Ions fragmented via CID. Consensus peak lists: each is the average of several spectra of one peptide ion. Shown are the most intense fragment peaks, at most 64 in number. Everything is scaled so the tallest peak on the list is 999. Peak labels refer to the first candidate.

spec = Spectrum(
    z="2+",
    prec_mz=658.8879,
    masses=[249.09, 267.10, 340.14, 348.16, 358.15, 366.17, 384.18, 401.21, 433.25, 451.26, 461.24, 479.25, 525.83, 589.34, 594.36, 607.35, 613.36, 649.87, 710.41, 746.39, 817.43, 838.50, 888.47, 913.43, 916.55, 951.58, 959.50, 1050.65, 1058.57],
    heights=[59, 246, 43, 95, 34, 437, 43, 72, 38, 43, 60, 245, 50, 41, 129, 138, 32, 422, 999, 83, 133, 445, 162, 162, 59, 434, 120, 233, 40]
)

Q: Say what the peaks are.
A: y3 +PER at 401.21; y5 +VI at 613.36; y6 +P at 710.41; y7 +K at 838.50; y8 +I at 951.58; y9 +V at 1050.65; y9 2+ at 525.83; y10 2+ +H at 594.36; b2 +EH at 267.10; b3 +V at 366.17; b4 +I at 479.25; b5 +K at 607.35; b8 +PVI at 916.55; y3-NH3 at 384.18; b2-H2O at 249.09; b3-H2O at 348.16; b4-H2O at 461.24; b5-H2O at 589.34; a4 at 451.26; p-H2O 2+ at 649.87

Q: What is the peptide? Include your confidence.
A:
  EHVIKPVIPER: 99%

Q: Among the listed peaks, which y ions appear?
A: y3, y5, y6, y7, y8, y9 and y10.

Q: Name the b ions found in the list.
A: b2, b3, b4, b5 and b8.